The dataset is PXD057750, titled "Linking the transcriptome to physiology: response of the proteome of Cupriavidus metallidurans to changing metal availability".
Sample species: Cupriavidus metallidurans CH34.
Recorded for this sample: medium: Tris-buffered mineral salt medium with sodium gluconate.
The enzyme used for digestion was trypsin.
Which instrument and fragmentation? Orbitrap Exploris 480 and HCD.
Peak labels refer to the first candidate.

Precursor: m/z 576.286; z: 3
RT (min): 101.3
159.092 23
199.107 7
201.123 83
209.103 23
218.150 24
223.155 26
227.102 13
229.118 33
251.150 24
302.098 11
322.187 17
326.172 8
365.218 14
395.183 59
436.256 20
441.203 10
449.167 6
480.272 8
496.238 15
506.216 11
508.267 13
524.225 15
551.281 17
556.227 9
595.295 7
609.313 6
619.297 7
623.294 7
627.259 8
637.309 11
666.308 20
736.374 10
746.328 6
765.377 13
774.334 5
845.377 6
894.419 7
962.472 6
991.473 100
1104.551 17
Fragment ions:
| m/z | ion |
|---|---|
| 218.15 | y2 |
| 365.22 | y3 |
| 436.26 | y4 |
| 551.28 | y5 |
| 666.31 | y6 |
| 765.38 | y7 |
| 894.42 | y8 |
| 991.47 | y9 |
| 496.24 | y9 2+ |
| 1104.55 | y10 |
| 229.12 | b2 |
| 623.29 | b5 |
| 736.37 | b6 |
| 962.47 | b8 |
| 201.12 | a2 |
| 595.30 | a5 |
| 199.11 | int PE-CO |
| 209.10 | int AH |
| 223.16 | int HL-CO |
| 227.10 | int PE |
| 251.15 | int HL |
| 302.10 | int DDA |
| 322.19 | int AHL |
| 326.17 | int PEV |
| 395.18 | int WAH |
| 449.17 | int DDAF |
| 508.27 | int WAHL |
| 524.23 | int EWAH |
| 556.23 | int PEVDD |
| 627.26 | int PEVDDA |
| 159.09 | immonium W |
Likeliest peptide: VEWAHLPEVDDAFAK
Assignment confidence: almost certain, 99%
Close rivals: none found
Chemical formula: C80H115N19O24; Matched intensity: 90%; Backbone bonds with an ion: 10 of 14; Protein: Trigger factor (tig, Q1LM61); Location: 252-266; Measured neutral mass: 1725.836 Da